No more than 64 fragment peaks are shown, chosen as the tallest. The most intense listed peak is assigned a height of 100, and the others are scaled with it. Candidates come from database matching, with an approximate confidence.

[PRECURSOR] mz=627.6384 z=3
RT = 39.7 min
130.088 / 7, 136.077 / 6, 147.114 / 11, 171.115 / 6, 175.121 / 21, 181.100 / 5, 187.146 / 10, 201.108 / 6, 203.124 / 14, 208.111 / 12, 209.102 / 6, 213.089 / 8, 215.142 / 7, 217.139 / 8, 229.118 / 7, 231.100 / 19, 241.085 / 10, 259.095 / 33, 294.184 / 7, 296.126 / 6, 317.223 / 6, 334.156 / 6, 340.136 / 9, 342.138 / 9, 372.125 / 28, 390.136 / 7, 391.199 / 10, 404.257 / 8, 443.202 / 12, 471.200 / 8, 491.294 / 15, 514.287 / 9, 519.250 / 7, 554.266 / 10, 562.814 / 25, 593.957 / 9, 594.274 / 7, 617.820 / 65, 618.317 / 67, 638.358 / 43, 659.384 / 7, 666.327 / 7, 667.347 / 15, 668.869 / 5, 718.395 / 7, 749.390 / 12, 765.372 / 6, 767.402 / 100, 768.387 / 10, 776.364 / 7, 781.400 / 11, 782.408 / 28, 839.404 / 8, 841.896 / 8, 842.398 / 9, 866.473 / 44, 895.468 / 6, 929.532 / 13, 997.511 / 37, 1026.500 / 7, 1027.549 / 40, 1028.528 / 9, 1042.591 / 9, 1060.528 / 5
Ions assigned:
- 130.088: y_1-NH3
- 147.114: y_1
- 171.115: a_2
- 181.100: b_2-H2O
- 294.184: y_2
- 765.372: y_6-NH3
- 776.364: y_13^2+
- 782.408: y_6
- 839.404: y_7
- 841.896: y_14^2+
- 842.398: y_14^2+ isotope
Leading candidate: TPMDEALHFGHHDVFK [weak, 50%]
Measured neutral mass: 1879.893 Da

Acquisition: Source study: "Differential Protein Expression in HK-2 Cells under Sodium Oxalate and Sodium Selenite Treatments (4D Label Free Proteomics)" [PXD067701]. organism=Homo sapiens. Recorded for this sample: strain: HK-2; material: cells; treatment: sodium oxalate. Cleaved with trypsin. Instrument: Q Exactive, HCD.